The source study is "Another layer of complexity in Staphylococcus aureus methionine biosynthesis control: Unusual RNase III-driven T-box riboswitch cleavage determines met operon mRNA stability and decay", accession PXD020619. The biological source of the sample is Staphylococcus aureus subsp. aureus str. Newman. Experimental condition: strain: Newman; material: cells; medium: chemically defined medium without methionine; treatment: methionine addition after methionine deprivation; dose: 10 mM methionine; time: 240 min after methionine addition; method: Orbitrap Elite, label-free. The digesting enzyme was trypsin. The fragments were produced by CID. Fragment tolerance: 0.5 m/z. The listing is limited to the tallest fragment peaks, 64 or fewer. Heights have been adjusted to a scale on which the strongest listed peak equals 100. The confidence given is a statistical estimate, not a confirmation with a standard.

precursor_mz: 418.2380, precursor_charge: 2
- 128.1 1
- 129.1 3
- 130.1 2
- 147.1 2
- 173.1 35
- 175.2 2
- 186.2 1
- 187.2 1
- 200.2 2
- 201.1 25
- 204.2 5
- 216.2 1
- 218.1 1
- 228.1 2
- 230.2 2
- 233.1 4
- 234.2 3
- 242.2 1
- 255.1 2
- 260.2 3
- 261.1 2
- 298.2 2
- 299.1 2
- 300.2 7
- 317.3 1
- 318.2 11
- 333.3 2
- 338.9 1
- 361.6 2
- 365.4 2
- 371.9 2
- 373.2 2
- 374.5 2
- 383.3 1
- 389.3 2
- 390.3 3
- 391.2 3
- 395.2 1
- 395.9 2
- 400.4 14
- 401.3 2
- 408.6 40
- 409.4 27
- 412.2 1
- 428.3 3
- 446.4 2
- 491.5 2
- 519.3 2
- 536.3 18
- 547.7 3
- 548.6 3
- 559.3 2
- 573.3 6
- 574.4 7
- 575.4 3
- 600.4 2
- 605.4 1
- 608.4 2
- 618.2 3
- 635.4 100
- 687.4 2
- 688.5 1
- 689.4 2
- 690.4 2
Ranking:
1. SIVQFNK [99%]
Modified residues: none | Elemental formula: C38H62N10O11 | Monoisotopic mass: 834.4600 Da | Precursor mass error: +1.8 ppm | Protein match: Glutamate synthase, small subunit (gltD, A0A0H3K6D0) | Protein positions: 316-322 | Precursor neutral mass: 834.461 Da | Order not shown by the fragments: S1-I2
Ions assigned:
- 128.1 1 <?>
- 129.1 3 <y1-H2O>
- 130.1 2 <?>
- 147.1 2 <y1>
- 173.1 35 <a2>
- 175.2 2 <?>
- 186.2 1 <?>
- 187.2 1 <?>
- 200.2 2 <?>
- 201.1 25 <b2>
- 204.2 5 <?>
- 216.2 1 <?>
- 218.1 1 <?>
- 228.1 2 <?>
- 230.2 2 <?>
- 233.1 4 <?>
- 234.2 3 <?>
- 242.2 1 <?>
- 255.1 2 <?>
- 260.2 3 <?>
- 261.1 2 <y2>
- 298.2 2 <?>
- 299.1 2 <?>
- 300.2 7 <b3>
- 317.3 1 <?>
- 318.2 11 <y5^2+>
- 333.3 2 <?>
- 338.9 1 <?>
- 361.6 2 <?>
- 365.4 2 <?>
- 371.9 2 <?>
- 373.2 2 <?>
- 374.5 2 <?>
- 383.3 1 <?>
- 389.3 2 <?>
- 390.3 3 <y3-H2O>
- 391.2 3 <y3-NH3>
- 395.2 1 <?>
- 395.9 2 <?>
- 400.4 14 <?>
- 401.3 2 <?>
- 408.6 40 <?>
- 409.4 27 <?>
- 412.2 1 <?>
- 428.3 3 <b4>
- 446.4 2 <?>
- 491.5 2 <?>
- 519.3 2 <y4-NH3>
- 536.3 18 <y4>
- 547.7 3 <?>
- 548.6 3 <?>
- 559.3 2 <?>
- 573.3 6 <?>
- 574.4 7 <?>
- 575.4 3 <?>
- 600.4 2 <?>
- 605.4 1 <?>
- 608.4 2 <?>
- 618.2 3 <y5-NH3>
- 635.4 100 <y5>
- 687.4 2 <?>
- 688.5 1 <?>
- 689.4 2 <b6>
- 690.4 2 <?>